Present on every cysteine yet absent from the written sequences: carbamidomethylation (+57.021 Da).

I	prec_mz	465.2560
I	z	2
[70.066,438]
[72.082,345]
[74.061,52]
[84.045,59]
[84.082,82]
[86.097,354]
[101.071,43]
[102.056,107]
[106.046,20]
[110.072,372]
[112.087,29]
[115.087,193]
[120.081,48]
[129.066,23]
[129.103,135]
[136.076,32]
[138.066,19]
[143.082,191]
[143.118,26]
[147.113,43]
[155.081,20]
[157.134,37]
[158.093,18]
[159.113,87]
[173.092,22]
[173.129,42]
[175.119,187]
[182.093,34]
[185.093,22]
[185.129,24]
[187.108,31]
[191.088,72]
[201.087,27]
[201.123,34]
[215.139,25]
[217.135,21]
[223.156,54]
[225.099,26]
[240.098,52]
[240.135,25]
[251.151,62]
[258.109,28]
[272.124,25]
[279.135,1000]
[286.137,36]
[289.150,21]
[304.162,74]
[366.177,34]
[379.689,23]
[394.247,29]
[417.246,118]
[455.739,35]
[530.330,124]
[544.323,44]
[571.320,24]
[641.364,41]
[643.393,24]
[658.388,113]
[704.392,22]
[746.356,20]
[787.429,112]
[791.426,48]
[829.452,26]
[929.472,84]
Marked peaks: {"y1 +R": 175.119, "y2 +E": 304.162, "y3 +L": 417.246, "y4 +I": 530.330, "y5 +Q": 658.388, "y6 +E": 787.429, "b2 +AA": 143.082, "b3 +E": 272.124, "y1-NH3": 158.093, "y5-NH3": 641.364, "a2": 115.087, "immonium E-H2O": 84.045, "immonium L/I": 86.097, "immonium Q": 101.071, "immonium E": 102.056, "immonium R-NH3": 112.087}
Peptide call: AAEQILER (prob. 0.99)
Monoisotopic mass: 928.4978 Da
Precursor mass error: -0.4 ppm
Intensity explained: 32%
Bond coverage: 6 of 7
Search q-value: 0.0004
Organism: Streptomyces rimosus
Precursor neutral mass: 928.497 Da

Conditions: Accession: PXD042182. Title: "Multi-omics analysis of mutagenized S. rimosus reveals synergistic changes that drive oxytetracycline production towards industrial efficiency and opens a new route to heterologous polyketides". Sample species: Streptomyces rimosus subsp. rimosus. Sample details: material: cells. Proteins were digested with trypsin. Mass spectrometer: Q Exactive HF. The software merged each recognised isotope cluster into one peak at charge 1.